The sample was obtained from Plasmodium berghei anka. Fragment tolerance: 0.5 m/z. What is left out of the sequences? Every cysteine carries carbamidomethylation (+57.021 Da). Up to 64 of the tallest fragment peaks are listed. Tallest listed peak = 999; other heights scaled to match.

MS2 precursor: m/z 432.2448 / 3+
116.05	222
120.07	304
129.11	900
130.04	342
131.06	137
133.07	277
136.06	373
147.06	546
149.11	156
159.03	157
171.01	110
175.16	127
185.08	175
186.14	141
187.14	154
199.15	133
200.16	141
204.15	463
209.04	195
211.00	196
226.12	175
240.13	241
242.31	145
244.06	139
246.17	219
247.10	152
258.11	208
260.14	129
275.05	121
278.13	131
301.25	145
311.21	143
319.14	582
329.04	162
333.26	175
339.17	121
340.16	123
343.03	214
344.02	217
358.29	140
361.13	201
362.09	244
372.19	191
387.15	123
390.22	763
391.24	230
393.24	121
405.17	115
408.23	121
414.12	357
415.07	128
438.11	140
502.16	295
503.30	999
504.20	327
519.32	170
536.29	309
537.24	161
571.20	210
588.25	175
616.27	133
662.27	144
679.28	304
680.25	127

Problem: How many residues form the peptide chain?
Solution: 11 residues.

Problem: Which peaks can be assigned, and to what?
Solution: y1 = 147.06, y2 = 246.17, y3 = 333.26, y4 = 390.22, y5 = 503.30, b3 = 405.17, b4 = 519.32, b4++ = 260.14, b5 = 679.28, b5++ = 340.16, y1-H2O = 129.11, y4-H2O = 372.19, immonium Y = 136.06, y4 isotope = 391.24, y5 isotope = 504.20, b5 isotope = 680.25

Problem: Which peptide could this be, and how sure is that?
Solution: KLYNCLLGSVK
Confidence in the match: confident, 99%

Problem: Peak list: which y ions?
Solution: y1, y2, y3, y4 and y5.

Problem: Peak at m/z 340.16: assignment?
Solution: For m/z 340.16, the assignment is b5++: the first 5 residues (KLYNC), charge 2+.